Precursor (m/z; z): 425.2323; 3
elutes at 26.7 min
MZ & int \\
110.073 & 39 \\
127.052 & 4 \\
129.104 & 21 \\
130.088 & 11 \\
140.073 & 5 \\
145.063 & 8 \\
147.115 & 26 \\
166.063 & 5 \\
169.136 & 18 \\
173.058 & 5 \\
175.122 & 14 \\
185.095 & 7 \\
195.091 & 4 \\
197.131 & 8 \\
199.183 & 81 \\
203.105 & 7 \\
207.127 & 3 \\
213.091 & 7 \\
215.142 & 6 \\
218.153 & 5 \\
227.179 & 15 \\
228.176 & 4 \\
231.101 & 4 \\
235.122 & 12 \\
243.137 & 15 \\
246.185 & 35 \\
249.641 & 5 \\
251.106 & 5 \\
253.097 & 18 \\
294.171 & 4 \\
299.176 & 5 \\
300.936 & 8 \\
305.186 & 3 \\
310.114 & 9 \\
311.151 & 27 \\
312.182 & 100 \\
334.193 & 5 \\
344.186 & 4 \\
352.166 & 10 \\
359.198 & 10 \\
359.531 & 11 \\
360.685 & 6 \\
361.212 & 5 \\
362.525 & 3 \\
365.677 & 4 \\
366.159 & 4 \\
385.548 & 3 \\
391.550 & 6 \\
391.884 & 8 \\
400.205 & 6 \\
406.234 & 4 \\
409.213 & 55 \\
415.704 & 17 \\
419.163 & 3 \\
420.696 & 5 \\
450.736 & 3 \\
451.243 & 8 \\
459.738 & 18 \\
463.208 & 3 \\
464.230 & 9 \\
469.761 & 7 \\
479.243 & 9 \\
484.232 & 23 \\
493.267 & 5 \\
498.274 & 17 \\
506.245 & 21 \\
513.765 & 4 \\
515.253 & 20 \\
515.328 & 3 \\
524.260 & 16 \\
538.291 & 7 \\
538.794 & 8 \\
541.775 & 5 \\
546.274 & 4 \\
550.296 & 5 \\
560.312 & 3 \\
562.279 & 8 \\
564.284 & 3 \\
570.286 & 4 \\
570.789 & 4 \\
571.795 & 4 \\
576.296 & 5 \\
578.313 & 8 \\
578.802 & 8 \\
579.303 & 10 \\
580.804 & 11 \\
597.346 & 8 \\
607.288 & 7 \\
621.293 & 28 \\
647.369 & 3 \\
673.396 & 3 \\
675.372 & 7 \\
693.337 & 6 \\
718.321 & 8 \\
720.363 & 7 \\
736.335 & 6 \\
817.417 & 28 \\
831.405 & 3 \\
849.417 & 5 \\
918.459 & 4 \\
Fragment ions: Imm-H at 110.073; internal GD-CO at 145.063; internal GD at 173.058; y_1 at 175.122; internal HG at 195.091; a_2 at 199.183; internal ET-CO at 203.105; internal ET-H2O at 213.091; internal IE-CO at 215.142; b_2 at 227.179; internal ET at 231.101; internal IE at 243.137; internal DH at 253.097; y_2-H2O at 294.171; y_5²⁺ at 311.151; y_2 at 312.182; internal IET at 344.186; y_6²⁺ at 360.685; y_7-H2O²⁺ at 400.205; y_7²⁺ at 409.213; y_8-H2O²⁺ at 450.736; y_8²⁺ at 459.738; y_4 at 484.232; internal PVHGD at 506.245; y_9-H2O²⁺ at 515.253; y_9²⁺ at 524.260; y_10-H2O²⁺ at 571.795; y_10²⁺ at 580.804; y_5 at 621.293; y_6 at 720.363; y_7 at 817.417; y_8 at 918.459
Interpretation: IIETPVHGDHR (0.99)
PTMs: none | Molecular formula: C55H88N18O17 | Precursor neutral mass: 1272.675 Da | Residues whose order the peaks leave open: G8-D9
Probably mixed in: VPHGGGGIVHDVK/3 at m/z 424.57, with y_1 at 147.115; b_2 at 197.131; y_2 at 246.185; b_3 at 334.193; y_3 at 361.212; y_4 at 498.274; b_7 at 562.279; y_5 at 597.346

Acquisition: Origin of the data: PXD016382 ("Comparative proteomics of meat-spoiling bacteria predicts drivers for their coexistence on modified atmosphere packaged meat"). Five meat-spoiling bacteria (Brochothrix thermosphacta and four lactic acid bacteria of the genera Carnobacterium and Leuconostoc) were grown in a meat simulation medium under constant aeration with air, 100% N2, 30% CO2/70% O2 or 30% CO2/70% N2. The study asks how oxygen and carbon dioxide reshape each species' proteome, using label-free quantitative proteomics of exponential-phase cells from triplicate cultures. Recorded for this sample: material: bacterial cells; medium: meat simulation medium; time: exponential growth phase. The protease here was trypsin. The instrument was Q Exactive HF-X, and the fragmentation method was HCD.